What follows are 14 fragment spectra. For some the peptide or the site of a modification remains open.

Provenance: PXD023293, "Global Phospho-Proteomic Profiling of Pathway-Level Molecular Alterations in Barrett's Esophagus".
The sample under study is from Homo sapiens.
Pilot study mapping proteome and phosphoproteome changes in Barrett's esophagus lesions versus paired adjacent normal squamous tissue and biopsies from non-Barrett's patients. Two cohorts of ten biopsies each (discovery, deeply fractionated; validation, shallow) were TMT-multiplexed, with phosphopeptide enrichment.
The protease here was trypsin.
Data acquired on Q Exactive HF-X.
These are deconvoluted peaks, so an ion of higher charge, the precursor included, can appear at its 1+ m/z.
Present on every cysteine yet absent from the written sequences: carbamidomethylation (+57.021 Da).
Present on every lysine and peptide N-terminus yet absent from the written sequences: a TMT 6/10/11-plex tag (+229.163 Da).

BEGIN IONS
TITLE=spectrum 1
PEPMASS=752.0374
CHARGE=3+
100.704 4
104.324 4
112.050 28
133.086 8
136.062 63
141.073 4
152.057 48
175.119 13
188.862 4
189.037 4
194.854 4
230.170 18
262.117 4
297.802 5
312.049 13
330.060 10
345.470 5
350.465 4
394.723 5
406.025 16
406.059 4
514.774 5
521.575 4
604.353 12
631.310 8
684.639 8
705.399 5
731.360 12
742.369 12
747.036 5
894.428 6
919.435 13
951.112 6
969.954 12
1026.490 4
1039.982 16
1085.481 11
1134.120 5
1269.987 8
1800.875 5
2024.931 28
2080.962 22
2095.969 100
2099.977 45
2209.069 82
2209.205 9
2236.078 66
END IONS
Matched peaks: nothing assigned
Best candidate: no reliable match

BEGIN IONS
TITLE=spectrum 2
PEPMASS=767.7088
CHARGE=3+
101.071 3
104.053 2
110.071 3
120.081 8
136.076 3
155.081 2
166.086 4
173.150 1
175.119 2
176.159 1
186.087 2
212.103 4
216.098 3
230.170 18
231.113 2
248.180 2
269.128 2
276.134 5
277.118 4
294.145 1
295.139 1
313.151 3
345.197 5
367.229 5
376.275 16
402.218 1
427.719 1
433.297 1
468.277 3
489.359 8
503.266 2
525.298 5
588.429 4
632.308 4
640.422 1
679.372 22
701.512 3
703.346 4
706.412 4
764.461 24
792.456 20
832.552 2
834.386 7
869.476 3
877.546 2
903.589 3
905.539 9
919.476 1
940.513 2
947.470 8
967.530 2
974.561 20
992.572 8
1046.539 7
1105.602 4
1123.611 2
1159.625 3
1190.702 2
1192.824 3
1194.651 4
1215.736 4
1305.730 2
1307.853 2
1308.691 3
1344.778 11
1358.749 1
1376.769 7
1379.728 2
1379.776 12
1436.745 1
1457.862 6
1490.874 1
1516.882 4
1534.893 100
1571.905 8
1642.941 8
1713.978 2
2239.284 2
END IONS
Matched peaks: nothing assigned
Best candidate: no peptide assigned

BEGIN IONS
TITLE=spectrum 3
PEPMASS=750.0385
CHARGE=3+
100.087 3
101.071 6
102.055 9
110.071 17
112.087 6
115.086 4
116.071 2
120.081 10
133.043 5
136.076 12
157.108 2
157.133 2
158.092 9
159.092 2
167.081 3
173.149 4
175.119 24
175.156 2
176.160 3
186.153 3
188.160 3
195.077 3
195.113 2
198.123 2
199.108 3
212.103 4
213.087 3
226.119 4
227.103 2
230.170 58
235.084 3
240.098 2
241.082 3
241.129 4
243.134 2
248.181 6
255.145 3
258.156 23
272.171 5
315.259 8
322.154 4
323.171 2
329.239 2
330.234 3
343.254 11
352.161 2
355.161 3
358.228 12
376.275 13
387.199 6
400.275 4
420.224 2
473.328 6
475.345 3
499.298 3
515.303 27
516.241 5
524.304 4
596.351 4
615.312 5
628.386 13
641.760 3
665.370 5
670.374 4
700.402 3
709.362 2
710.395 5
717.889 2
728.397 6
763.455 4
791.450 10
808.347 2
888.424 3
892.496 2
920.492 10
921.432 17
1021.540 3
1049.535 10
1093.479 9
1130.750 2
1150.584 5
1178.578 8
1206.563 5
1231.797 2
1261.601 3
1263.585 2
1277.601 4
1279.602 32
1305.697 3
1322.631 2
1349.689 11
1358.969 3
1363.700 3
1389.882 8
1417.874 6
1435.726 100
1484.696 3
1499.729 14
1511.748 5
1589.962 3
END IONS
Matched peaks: nothing assigned
Best candidate: unknown

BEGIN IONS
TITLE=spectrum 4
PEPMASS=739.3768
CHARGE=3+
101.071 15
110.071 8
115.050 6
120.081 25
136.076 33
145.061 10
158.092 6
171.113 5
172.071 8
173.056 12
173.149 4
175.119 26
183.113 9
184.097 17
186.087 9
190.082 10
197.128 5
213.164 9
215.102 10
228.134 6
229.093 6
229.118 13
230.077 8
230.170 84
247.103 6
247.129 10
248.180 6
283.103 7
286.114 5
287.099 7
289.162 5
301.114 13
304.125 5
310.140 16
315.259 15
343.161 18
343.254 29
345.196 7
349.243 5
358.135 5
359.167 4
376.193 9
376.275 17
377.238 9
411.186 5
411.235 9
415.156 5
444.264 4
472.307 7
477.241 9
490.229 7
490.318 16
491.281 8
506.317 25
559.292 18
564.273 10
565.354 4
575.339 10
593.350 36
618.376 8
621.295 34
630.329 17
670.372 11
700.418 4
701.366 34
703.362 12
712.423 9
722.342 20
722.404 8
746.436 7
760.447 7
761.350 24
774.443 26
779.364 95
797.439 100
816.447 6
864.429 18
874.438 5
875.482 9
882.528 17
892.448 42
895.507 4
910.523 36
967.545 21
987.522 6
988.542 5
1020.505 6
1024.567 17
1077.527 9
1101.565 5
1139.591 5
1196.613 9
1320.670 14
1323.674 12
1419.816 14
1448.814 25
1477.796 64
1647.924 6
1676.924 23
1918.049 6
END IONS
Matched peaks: 101.07 immonium Q | 115.05 internal GG | 120.08 immonium F | 136.08 immonium Y | 145.06 internal GS | 158.09 y1-NH3 | 171.11 internal GL | 172.07 internal GN | 175.12 y1 | 186.09 internal GQ | 228.13 internal GLG | 229.09 internal GGN | 230.17 tag ion | 286.11 internal GGNG | 289.16 y2 | 315.26 a1 | 343.25 b1 | 359.17 y3-NH3 | 376.19 y3 | 477.24 y4 | 506.32 b2 | 564.27 y5 | 565.35 a3 | 575.34 b3-H2O | 593.35 b3 | 621.30 y6 | 722.34 y7 | 722.40 b4-H2O | 761.35 y8-H2O | 779.36 y8 | 797.44 b5 | 874.44 y9-H2O | 882.53 a6 | 892.45 y9 | 910.52 b6 | 967.55 b7 | 1020.51 y10 | 1024.57 b8 | 1077.53 y11
Best candidate: IYSFGLGGNGQLGTGSTSNR at M+1, probability 90%

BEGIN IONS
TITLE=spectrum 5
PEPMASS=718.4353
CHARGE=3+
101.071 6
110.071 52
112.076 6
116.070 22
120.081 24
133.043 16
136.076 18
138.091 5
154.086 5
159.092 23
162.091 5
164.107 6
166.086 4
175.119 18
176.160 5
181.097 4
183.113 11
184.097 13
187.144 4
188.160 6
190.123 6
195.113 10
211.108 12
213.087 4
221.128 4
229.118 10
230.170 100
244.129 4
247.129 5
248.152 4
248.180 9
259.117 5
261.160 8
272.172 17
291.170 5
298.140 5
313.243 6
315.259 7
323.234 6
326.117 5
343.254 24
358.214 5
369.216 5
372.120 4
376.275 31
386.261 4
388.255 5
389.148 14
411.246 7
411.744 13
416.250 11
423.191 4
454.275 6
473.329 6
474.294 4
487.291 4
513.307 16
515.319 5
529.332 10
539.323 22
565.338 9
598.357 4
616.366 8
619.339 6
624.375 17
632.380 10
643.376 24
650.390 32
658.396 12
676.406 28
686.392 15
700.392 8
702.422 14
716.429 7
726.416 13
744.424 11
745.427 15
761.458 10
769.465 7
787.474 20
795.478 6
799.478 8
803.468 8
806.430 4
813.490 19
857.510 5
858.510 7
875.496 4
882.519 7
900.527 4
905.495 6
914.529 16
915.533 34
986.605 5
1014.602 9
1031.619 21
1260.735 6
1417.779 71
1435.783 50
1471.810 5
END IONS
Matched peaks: nothing assigned
Best candidate: not identified

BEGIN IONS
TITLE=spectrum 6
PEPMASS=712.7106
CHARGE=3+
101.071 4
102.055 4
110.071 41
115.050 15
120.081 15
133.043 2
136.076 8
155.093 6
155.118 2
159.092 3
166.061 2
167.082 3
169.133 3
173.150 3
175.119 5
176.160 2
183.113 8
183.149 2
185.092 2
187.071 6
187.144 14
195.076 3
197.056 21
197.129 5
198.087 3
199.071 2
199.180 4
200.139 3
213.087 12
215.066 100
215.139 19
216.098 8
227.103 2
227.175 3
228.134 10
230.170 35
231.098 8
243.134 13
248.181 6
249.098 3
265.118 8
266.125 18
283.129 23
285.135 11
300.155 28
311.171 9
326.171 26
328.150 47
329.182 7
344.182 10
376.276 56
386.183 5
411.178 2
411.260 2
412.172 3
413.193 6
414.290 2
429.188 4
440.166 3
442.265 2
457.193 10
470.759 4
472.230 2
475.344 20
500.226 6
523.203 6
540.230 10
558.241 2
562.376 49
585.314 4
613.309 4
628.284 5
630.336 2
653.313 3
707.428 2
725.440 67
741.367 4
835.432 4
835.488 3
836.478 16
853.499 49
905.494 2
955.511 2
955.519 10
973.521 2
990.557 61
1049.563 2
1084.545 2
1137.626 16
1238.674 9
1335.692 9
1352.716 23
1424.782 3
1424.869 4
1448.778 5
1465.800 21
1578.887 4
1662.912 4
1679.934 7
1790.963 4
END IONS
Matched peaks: nothing assigned
Best candidate: no confident match

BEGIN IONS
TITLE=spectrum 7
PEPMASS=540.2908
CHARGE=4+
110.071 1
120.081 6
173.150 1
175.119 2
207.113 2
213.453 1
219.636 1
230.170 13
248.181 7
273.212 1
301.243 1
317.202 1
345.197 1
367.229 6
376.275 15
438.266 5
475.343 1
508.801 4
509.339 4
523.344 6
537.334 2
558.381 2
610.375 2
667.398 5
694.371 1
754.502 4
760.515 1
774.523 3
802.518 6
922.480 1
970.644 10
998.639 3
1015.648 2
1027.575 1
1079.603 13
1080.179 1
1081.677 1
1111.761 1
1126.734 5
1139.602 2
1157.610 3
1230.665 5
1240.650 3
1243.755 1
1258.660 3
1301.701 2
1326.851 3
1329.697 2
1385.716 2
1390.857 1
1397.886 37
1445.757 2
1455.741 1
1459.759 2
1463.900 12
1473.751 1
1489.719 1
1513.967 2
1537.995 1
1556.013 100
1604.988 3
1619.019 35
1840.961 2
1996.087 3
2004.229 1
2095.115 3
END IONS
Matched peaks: nothing assigned
Best candidate: no confident match

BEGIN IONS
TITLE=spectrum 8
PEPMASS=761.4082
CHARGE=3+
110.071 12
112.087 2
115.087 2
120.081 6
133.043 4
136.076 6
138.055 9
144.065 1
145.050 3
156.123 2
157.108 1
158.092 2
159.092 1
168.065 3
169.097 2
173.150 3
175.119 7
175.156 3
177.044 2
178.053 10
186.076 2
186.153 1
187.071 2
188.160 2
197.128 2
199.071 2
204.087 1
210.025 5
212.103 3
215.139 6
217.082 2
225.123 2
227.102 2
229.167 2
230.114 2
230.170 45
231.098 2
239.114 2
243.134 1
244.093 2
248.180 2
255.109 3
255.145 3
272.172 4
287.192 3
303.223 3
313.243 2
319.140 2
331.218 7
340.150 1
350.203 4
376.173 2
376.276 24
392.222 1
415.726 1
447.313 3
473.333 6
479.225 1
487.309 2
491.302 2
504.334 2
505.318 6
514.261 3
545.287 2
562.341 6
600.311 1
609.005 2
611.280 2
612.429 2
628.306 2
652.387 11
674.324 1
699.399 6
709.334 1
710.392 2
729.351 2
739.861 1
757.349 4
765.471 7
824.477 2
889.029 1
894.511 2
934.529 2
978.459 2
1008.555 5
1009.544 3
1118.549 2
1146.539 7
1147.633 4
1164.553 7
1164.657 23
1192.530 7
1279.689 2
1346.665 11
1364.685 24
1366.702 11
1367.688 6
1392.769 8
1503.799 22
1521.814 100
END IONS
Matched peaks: nothing assigned
Best candidate: unidentified

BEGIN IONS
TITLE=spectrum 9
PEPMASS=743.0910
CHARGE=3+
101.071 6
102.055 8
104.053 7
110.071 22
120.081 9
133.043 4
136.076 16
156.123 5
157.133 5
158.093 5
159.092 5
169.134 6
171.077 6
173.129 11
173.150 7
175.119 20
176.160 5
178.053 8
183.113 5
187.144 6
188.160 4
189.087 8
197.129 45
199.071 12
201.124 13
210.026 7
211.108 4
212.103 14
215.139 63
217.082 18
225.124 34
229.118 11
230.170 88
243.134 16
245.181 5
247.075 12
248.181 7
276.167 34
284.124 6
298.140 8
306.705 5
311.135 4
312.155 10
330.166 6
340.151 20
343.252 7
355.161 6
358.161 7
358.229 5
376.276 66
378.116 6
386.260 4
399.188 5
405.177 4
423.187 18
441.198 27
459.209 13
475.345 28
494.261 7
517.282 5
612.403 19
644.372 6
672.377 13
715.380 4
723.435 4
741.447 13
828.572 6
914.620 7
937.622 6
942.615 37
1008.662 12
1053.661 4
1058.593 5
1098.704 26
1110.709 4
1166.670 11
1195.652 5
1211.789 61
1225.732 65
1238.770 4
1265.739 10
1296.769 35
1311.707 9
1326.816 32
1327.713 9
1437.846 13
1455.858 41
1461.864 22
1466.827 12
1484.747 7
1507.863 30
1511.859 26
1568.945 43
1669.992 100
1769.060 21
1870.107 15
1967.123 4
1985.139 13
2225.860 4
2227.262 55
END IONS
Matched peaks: nothing assigned
Best candidate: none found

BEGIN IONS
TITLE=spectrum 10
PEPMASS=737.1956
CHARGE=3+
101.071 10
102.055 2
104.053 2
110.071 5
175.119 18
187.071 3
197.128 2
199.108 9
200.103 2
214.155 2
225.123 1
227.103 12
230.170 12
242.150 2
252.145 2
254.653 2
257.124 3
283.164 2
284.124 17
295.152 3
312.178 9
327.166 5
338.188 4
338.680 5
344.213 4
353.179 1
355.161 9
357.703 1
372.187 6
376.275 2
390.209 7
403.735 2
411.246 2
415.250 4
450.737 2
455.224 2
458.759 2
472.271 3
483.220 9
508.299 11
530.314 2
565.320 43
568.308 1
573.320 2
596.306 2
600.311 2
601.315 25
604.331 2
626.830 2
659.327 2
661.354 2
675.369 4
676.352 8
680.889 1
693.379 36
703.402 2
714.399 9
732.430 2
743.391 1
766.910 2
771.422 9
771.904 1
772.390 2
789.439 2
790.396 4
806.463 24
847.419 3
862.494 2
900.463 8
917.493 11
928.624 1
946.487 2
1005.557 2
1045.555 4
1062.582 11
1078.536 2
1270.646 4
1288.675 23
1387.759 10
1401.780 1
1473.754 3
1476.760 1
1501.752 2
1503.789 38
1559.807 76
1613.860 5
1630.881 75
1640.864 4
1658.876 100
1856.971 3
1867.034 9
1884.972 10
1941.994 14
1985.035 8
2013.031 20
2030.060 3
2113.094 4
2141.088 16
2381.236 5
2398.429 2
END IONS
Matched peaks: nothing assigned
Best candidate: none found

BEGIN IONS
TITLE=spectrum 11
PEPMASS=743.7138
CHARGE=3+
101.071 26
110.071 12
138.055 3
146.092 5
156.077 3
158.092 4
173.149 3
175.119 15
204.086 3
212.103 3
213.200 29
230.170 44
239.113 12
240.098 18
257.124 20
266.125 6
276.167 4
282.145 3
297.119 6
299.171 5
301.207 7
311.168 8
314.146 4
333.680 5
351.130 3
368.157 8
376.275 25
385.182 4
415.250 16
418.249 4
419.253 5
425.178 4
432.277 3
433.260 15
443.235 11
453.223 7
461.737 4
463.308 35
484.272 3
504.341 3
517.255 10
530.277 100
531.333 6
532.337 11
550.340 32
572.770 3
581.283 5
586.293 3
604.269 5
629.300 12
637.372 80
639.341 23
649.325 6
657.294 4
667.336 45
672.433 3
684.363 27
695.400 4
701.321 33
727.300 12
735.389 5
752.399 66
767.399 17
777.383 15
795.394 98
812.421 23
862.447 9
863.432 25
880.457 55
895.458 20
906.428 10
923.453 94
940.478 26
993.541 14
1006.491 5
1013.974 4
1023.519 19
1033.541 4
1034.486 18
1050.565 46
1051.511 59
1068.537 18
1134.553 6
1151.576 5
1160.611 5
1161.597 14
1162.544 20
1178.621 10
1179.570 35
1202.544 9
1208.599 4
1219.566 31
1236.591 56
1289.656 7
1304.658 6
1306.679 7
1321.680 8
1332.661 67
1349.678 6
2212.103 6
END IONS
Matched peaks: nothing assigned
Best candidate: not identified

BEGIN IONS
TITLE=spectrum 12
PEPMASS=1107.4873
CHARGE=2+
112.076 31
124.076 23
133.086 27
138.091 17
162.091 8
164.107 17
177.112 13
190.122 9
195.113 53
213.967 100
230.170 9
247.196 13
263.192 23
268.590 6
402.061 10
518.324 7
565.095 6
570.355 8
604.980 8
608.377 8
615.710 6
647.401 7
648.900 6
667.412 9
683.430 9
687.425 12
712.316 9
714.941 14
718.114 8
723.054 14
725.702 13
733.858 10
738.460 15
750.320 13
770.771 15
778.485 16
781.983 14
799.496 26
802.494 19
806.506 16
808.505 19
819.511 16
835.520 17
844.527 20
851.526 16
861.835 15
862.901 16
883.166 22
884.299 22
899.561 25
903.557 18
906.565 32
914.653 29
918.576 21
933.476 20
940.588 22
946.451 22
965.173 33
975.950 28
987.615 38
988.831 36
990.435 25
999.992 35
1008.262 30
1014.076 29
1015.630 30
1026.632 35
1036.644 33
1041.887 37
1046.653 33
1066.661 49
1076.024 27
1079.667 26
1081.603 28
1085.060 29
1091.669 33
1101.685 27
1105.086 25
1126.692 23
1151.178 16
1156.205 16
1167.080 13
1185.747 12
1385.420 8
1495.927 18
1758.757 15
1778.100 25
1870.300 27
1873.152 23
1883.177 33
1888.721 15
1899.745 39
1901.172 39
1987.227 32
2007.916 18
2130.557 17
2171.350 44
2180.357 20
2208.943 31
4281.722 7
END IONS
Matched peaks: 230.17 tag ion | 712.32 y5
Best candidate: VTEECSQYEFENYMR, probability 60%; or other, probability 40%

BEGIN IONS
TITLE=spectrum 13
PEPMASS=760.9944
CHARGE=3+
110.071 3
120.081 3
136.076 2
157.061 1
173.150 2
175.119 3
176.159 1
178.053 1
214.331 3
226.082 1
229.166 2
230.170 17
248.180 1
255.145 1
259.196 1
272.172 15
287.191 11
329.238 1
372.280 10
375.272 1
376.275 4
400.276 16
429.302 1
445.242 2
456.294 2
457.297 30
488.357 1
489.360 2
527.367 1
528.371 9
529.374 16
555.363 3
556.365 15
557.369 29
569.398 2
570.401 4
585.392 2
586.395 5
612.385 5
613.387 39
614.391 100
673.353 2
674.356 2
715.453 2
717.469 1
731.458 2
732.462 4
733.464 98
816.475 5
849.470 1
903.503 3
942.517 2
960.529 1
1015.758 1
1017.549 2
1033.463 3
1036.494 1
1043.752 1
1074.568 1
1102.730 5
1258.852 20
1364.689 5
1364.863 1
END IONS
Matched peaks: nothing assigned
Best candidate: no reliable match

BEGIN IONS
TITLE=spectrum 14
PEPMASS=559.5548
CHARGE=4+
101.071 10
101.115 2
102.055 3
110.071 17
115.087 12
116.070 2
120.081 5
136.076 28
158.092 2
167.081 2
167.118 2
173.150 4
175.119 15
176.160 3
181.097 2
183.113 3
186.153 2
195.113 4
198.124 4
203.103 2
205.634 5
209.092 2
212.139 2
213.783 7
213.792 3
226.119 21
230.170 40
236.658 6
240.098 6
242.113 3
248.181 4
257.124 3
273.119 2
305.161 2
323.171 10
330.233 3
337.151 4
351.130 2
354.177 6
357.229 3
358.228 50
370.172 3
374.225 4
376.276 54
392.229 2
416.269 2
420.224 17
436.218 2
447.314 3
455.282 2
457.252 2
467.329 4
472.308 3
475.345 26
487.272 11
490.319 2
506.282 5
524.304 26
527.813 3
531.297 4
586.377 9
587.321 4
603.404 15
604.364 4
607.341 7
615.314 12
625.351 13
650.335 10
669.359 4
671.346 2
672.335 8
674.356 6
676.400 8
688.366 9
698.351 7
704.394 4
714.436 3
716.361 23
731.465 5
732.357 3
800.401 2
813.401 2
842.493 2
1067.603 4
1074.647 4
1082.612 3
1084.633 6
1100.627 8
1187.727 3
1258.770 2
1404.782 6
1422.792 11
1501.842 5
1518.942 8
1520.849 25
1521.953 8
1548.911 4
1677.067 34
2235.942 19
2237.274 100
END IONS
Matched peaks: 101.07 immonium Q | 102.06 immonium E | 230.17 tag ion | 376.28 y1 | 447.31 y2 | 586.38 y3-NH3 | 603.40 y3 | 625.35 y9(2+) | 650.34 y15(3+) | 714.44 y4-NH3 | 731.47 y4
Best candidate: GWEEGVVQM(ox)SVGQRAK, probability 30%; or other, probability 70%